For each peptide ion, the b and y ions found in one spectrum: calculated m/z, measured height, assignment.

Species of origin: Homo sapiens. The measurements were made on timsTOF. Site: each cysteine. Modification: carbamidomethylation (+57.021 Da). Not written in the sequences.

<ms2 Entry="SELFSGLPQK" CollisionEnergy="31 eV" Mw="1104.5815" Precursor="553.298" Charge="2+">
<data>
  <pt productMz="217.082" intensity="31" ion="b(2)+"/>
  <pt productMz="275.171" intensity="39" ion="y(2)+"/>
  <pt productMz="330.166" intensity="13" ion="b(3)+"/>
  <pt productMz="372.224" intensity="100" ion="y(3)+"/>
  <pt productMz="477.234" intensity="28" ion="b(4)+"/>
  <pt productMz="485.308" intensity="34" ion="y(4)+"/>
  <pt productMz="542.330" intensity="34" ion="y(5)+"/>
  <pt productMz="629.362" intensity="63" ion="y(6)+"/>
  <pt productMz="734.372" intensity="19" ion="b(7)+"/>
  <pt productMz="776.430" intensity="39" ion="y(7)+"/>
  <pt productMz="889.514" intensity="27" ion="y(8)+"/>
  <pt productMz="959.483" intensity="10" ion="b(9)+"/>
</data>
</ms2>

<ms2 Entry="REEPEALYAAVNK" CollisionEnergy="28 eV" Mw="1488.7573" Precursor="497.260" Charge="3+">
<data>
  <pt productMz="360.224" intensity="37" ion="y(3)+"/>
  <pt productMz="415.194" intensity="49" ion="b(3)+"/>
  <pt productMz="502.298" intensity="69" ion="y(5)+"/>
  <pt productMz="512.246" intensity="42" ion="b(4)+"/>
  <pt productMz="641.289" intensity="54" ion="b(5)+"/>
  <pt productMz="665.362" intensity="36" ion="y(6)+"/>
  <pt productMz="712.326" intensity="100" ion="b(6)+"/>
  <pt productMz="778.446" intensity="48" ion="y(7)+"/>
  <pt productMz="825.410" intensity="44" ion="b(7)+"/>
  <pt productMz="849.483" intensity="52" ion="y(8)+"/>
</data>
</ms2>

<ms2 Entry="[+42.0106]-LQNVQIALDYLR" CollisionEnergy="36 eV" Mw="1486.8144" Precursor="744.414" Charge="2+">
<data>
  <pt productMz="284.160" intensity="75" ion="b(2)+"/>
  <pt productMz="398.203" intensity="75" ion="b(3)+"/>
  <pt productMz="451.266" intensity="74" ion="y(3)+"/>
  <pt productMz="497.272" intensity="73" ion="b(4)+"/>
  <pt productMz="566.293" intensity="82" ion="y(4)+"/>
  <pt productMz="625.330" intensity="45" ion="b(5)+"/>
  <pt productMz="679.377" intensity="63" ion="y(5)+"/>
  <pt productMz="738.414" intensity="28" ion="b(6)+"/>
  <pt productMz="750.414" intensity="60" ion="y(6)+"/>
  <pt productMz="863.499" intensity="100" ion="y(7)+"/>
  <pt productMz="991.557" intensity="49" ion="y(8)+"/>
  <pt productMz="1090.625" intensity="46" ion="y(9)+"/>
  <pt productMz="1204.668" intensity="85" ion="y(10)+"/>
  <pt productMz="1332.727" intensity="38" ion="y(11)+"/>
</data>
</ms2>

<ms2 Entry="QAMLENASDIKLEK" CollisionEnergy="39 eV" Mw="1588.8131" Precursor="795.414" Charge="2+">
<data>
  <pt productMz="331.143" intensity="86" ion="b(3)+"/>
  <pt productMz="389.239" intensity="70" ion="y(3)+"/>
  <pt productMz="517.334" intensity="73" ion="y(4)+"/>
  <pt productMz="630.419" intensity="64" ion="y(5)+"/>
  <pt productMz="687.313" intensity="100" ion="b(6)+"/>
  <pt productMz="745.445" intensity="56" ion="y(6)+"/>
  <pt productMz="832.477" intensity="88" ion="y(7)+"/>
  <pt productMz="903.515" intensity="83" ion="y(8)+"/>
  <pt productMz="960.409" intensity="63" ion="b(9)+"/>
  <pt productMz="1017.557" intensity="38" ion="y(9)+"/>
  <pt productMz="1073.493" intensity="58" ion="b(10)+"/>
  <pt productMz="1146.600" intensity="45" ion="y(10)+"/>
  <pt productMz="1259.684" intensity="57" ion="y(11)+"/>
  <pt productMz="1314.672" intensity="53" ion="b(12)+"/>
  <pt productMz="1390.725" intensity="27" ion="y(12)+"/>
</data>
</ms2>